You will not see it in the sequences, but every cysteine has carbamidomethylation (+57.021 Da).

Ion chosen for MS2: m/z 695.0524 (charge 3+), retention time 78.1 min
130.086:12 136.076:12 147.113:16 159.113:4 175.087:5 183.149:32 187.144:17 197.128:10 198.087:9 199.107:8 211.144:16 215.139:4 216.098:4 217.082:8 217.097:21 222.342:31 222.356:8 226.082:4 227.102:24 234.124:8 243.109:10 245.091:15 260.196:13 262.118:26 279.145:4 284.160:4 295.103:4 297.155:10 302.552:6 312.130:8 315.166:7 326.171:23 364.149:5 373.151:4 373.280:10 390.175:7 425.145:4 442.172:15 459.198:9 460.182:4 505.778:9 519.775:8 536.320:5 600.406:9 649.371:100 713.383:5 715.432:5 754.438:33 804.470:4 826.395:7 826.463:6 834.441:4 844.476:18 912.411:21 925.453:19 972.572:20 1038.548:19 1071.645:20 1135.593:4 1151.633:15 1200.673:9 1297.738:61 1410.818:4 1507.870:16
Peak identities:
130.086: y1-NH3
147.113: y1
183.149: PL-CO internal
187.144: y3 2+
197.128: VP internal
198.087: QS-H2O internal
199.107: PE-CO internal
211.144: PL internal
216.098: QS internal
227.102: PE internal
234.124: a2
243.109: NQ internal
245.091: b2-NH3
260.196: y2
262.118: b2
284.160: SVP internal
297.155: QSV-H2O internal
315.166: QSV internal
326.171: PEV internal
373.151: b3-NH3
373.280: y3
390.175: b3
459.198: b4-H2O
460.182: b4-NH3
536.320: y9 2+
600.406: y5
649.371: y11 2+
715.432: y6
754.438: y13 2+
826.463: y7-H2O
844.476: y7
972.572: y8
1071.645: y9
1200.673: y10
1297.738: y11
1410.818: y12
1507.870: y13
Top hit: FNQSVPLPEVKEDQVLIK (0.99)
Mass error: -0.4 ppm | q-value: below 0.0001 | Observed mass: 2082.135 Da | Order not shown by the fragments: F1-N2, S4-V5, Q14-V15

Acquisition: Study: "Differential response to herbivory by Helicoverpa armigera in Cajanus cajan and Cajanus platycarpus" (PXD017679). Species sampled: Cajanus cajan. Sample details: material: leaf. Digestion enzyme: trypsin. Acquired on Q Exactive HF.